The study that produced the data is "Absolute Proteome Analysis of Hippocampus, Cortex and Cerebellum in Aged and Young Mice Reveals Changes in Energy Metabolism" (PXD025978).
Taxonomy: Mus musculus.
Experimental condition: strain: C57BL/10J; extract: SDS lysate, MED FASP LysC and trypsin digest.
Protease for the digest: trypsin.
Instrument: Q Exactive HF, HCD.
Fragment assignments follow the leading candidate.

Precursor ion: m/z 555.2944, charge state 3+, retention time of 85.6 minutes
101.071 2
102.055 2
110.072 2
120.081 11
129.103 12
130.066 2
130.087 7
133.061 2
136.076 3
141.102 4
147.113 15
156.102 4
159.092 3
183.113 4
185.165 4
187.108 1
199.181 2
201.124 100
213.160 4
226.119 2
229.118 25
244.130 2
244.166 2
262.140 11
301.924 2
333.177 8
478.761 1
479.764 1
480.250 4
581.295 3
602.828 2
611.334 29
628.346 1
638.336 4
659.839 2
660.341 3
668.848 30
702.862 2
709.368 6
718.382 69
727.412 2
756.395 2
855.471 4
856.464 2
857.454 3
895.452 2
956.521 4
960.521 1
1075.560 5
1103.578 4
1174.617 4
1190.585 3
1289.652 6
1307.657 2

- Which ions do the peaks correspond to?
  - y1, 147.113
- y2, 262.140
- y3, 333.177
- y4, 480.250
- y5, 581.295
- y8, 895.452
- y11++, 611.334
- y12++, 668.848
- y13++, 718.382
- b2, 229.118
- y1-H2O, 129.103
- y1-NH3, 130.087
- y2-H2O, 244.130
- y12-H2O++, 659.839
- a2, 201.124
- IV-CO internal, 185.165
- SV internal, 187.108
- IV internal, 213.160
- immonium Q, 101.071
- immonium F, 120.081

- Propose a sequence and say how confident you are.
    DIVN[Deamidated]GLRSVQTFADK	0.99

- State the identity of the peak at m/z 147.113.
  The ion observed at m/z 147.113 is y1. It represents the last residue (K), charge 1+.

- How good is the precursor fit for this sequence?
  Error +2.2 ppm vs. calculated m/z 555.2932.